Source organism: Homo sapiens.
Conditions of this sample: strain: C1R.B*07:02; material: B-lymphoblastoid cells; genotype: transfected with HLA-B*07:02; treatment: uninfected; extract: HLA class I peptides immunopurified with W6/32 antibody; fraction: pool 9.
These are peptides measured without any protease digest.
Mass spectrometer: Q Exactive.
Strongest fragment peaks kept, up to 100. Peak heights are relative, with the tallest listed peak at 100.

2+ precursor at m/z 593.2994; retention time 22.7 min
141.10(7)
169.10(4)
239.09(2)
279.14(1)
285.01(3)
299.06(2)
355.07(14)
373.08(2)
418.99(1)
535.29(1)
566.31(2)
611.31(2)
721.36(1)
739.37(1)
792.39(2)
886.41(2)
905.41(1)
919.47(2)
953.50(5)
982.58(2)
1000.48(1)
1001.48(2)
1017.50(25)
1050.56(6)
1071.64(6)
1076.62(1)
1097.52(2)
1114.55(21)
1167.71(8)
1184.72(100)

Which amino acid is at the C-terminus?
L/I, leucine or isoleucine.

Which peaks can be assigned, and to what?
- y8, 1017.50
- y9, 1114.55
- a2, 141.10
- y9-CH4SO, 1050.56
- y8-CH4SO, 953.50
- b2, 169.10
- int PQEQK, 611.31
- y6, 792.39
- y9-NH3, 1097.52
- y4, 535.29
- int PQEQKQ, 739.37
- y2, 279.14

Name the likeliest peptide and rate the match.
APPQEQKQM(ox)L
Assignment confidence: 99%
Other candidates: -